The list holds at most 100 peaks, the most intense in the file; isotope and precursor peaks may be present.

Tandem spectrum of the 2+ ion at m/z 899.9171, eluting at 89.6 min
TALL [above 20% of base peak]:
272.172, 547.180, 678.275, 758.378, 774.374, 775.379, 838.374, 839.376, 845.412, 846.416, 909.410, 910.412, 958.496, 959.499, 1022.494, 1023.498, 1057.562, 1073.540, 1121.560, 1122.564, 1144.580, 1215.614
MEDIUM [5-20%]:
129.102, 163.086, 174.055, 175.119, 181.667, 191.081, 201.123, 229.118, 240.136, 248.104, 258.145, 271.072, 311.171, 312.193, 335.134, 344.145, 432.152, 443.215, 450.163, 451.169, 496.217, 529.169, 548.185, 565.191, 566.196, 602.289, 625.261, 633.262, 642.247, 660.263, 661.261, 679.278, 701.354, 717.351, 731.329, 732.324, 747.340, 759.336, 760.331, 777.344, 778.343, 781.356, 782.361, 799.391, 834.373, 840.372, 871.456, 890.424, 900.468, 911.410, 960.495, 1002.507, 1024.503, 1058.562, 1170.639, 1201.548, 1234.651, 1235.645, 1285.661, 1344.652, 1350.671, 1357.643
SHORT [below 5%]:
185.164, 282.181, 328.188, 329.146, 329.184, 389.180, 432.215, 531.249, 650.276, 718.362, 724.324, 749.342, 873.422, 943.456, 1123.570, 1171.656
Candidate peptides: {"SGW[+3.9949]DDLVLAGGVESM[+15.9949]SR": "85%"}
Molecular formula: C74H119N21O29S | Bonds covered: 12 of 16 | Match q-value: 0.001 | Protein's organism: Mycobacterium tuberculosis
Identified fragments: 1022.494 -> y10; 958.496 -> y10-64; 909.410 -> y9; 838.374 -> y8; 774.374 -> y8-64; 845.412 -> y9-64; 1023.498 -> y10 iso1; 959.499 -> y10-64 iso1; 1057.562 -> y11-64; 1121.560 -> y11; 910.412 -> y9 iso1; 839.376 -> y8 iso1; 1122.564 -> y11 iso1; 678.275 -> b6; 547.180 -> b5-18; 846.416 -> y9-64 iso1; 775.379 -> y8-64 iso1; 565.191 -> b5; 781.356 -> y7; 450.163 -> b4; 1058.562 -> y11-64 iso1; 777.344 -> b7; 660.263 -> b6-18; 717.351 -> y7-64; 344.145 -> int DDL; 443.215 -> int DDLV; 1024.503 -> y10 iso2; 759.336 -> b7-18; 625.261 -> y5; 911.410 -> y9 iso2; 679.278 -> b6 iso1; 175.119 -> y1; 960.495 -> y10-64 iso2; 335.134 -> b3; 778.343 -> b7 iso1; 496.217 -> y4; 432.152 -> b4-18; 782.361 -> y7 iso1; 661.261 -> b6-18 iso1; 890.424 -> b8; 840.372 -> y8 iso2; 451.169 -> b4 iso1; 1235.645 -> y12 iso1; 548.185 -> b5-18 iso1; 1234.651 -> y12; 566.196 -> b5 iso1; 1123.570 -> y11 iso2; 650.276 -> a6; 328.188 -> int DLV; 749.342 -> a7; 943.456 -> b9-18; 724.324 -> y6

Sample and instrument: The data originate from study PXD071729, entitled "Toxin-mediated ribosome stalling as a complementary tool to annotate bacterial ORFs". Organism(s): Mycobacterium tuberculosis H37Rv. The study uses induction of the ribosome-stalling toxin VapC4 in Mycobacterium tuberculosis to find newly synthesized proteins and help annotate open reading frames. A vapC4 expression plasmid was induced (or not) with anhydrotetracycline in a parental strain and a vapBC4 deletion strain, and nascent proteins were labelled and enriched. The proteins were cleaved with trypsin. Acquired on Orbitrap Eclipse.